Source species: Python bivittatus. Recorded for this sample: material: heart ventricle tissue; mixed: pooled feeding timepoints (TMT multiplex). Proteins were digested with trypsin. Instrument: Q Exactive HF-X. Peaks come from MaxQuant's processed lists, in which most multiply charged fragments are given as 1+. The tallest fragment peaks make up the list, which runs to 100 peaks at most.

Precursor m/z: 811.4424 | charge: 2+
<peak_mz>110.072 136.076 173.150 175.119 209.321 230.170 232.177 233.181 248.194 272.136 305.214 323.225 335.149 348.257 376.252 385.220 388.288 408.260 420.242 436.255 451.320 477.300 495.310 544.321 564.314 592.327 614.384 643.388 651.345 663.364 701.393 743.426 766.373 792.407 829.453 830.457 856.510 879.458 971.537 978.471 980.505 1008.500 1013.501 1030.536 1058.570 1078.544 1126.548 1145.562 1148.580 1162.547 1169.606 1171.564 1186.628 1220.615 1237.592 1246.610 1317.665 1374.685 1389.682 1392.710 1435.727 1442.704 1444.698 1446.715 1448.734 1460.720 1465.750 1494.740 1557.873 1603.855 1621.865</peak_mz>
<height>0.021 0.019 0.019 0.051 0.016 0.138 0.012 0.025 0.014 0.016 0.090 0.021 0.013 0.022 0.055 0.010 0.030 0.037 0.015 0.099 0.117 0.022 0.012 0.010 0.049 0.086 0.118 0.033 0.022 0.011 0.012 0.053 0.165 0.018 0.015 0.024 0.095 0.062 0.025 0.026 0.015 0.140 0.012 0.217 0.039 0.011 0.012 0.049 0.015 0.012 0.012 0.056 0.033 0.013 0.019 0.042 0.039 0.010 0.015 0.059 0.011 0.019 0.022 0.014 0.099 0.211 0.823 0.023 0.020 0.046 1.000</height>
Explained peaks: y1 at 451.320; y2 at 614.384; y3 at 743.426; y4 at 856.510; y5 at 971.537; y6 at 1058.570; y7 at 1186.628; b1 at 436.255; b2 at 564.314; b3 at 651.345; b4 at 766.373; b5 at 879.458; b6 at 1008.500; b7 at 1171.564; y4-NH3 2+ at 420.242; y7-NH3 at 1169.606; a1 at 408.260; a6 at 980.505; immonium Y at 136.076; intact tag at 305.214
Top hit: (tmtpro)-MQSDLEYK(tmtpro) - very high, 99%
PTMs: a TMTpro tag on the N-terminus and a TMTpro tag on K8
Elemental formula: C59[13C]14H118N12[15N]4O22S
Theoretical neutral mass: 1620.8678 Da
Precursor error: +1.5 ppm
Explained intensity: 26%
Bonds covered: 7 of 7
Protein: Nebulin-related-anchoring protein (NRAP, A0A9F2R2M4)
Location: 265-272
Measured neutral mass: 1620.870 Da